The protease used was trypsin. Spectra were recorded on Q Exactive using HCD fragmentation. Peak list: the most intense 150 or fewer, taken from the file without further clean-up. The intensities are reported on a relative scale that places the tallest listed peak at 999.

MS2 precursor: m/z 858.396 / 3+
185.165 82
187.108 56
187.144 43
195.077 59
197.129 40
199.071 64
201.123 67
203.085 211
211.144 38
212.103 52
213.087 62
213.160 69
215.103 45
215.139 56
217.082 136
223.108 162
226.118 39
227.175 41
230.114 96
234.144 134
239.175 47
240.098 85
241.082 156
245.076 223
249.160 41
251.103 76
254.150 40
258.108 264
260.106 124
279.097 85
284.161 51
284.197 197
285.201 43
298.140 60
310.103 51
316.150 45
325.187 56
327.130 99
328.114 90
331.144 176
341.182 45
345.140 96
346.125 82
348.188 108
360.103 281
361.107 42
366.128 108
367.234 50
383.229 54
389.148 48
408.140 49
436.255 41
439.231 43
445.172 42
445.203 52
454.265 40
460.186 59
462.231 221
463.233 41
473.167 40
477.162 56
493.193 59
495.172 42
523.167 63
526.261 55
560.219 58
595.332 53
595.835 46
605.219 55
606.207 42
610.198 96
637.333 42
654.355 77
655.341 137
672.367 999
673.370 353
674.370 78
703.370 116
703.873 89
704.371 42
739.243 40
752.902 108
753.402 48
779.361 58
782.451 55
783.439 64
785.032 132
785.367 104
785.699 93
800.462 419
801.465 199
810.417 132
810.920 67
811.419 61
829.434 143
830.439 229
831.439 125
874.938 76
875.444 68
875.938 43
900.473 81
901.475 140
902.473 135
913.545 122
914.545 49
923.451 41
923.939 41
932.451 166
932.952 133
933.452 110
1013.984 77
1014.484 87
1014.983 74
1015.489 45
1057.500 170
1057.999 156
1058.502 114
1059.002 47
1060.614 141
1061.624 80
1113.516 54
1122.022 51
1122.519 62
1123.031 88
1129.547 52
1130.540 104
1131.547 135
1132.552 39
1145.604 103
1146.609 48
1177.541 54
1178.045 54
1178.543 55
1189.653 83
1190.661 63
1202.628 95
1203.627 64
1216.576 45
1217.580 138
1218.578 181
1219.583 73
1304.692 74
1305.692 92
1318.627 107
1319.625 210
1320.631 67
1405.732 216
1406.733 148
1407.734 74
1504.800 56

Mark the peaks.
234.144 y2; 348.188 y3; 462.231 y4; 672.367 y6; 800.462 y7; 913.545 y8; 1060.614 y9; 1189.653 y10; 595.332 y10++; 1304.692 y11; 1405.732 y12; 703.370 y12++; 1504.800 y13; 752.902 y13++; 810.417 y14++; 874.938 y15++; 932.451 y16++; 1013.984 y17++; 1057.500 y18++; 1122.022 y19++; 203.085 b2; 331.144 b3; 460.186 b4; 445.203 y4-NH3; 223.108 y4-NH3++; 654.355 y6-H2O; 655.341 y6-NH3; 782.451 y7-H2O; 783.439 y7-NH3; 923.451 y16-H2O++; 923.939 y16-NH3++; 1177.541 y20-NH3++; 187.108 int(DV-CO); 199.071 int(ES-H2O); 201.123 int(VT); 211.144 int(PI); 215.103 int(DV); 217.082 int(ES); 230.114 int(QE-CO); 240.098 int(QE-H2O); 245.076 int(DE); 251.103 int(SY); 258.108 int(QE); 260.106 int(MQ); 279.097 int(YD); 298.140 int(DVT-H2O); 316.150 int(DVT); 325.187 int(PIN); 327.130 int(QES-H2O); 328.114 int(TDE-H2O); 345.140 int(QES); 346.125 int(TDE); 360.103 int(DED); 366.128 int(SYD); 389.148 int(MQE); 408.140 int(YDE); 439.231 int(PINN); 493.193 int(TDEF); 495.172 int(ESYD); 523.167 int(YDED); 526.261 int(PINNS); 361.107 int(DED) isotope; 463.233 y4 isotope; 595.835 y10++ isotope; 673.370 y6 isotope; 674.370 y6 2nd isotope; 703.873 y12++ isotope; 704.371 y12++ 2nd isotope; 753.402 y13++ isotope; 801.465 y7 isotope; 810.920 y14++ isotope; 811.419 y14++ 2nd isotope; 875.444 y15++ isotope; 875.938 y15++ 2nd isotope; 914.545 y8 isotope; 932.952 y16++ isotope; 933.452 y16++ 2nd isotope; 1014.484 y17++ isotope; 1014.983 y17++ 2nd isotope; 1015.489 y17++ 3rd isotope; 1057.999 y18++ isotope; 1058.502 y18++ 2nd isotope; 1059.002 y18++ 3rd isotope; 1061.624 y9 isotope; 1122.519 y19++ isotope; 1178.045 y20-NH3++ isotope; 1178.543 y20-NH3++ 2nd isotope; 1190.661 y10 isotope; 1305.692 y11 isotope; 1406.733 y12 isotope; 1407.734 y12 2nd isotope

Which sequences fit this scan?
AMQESYDEDVTDEFIKPINNSK (prob. 99%)
Apparently also in the isolation window: IGILTSGGDAPGMNAAIR, charge 2, m/z 857.45; its peaks: 284.197 b3; 829.434 y8; 900.473 y9; 1129.547 y12; 1216.576 y13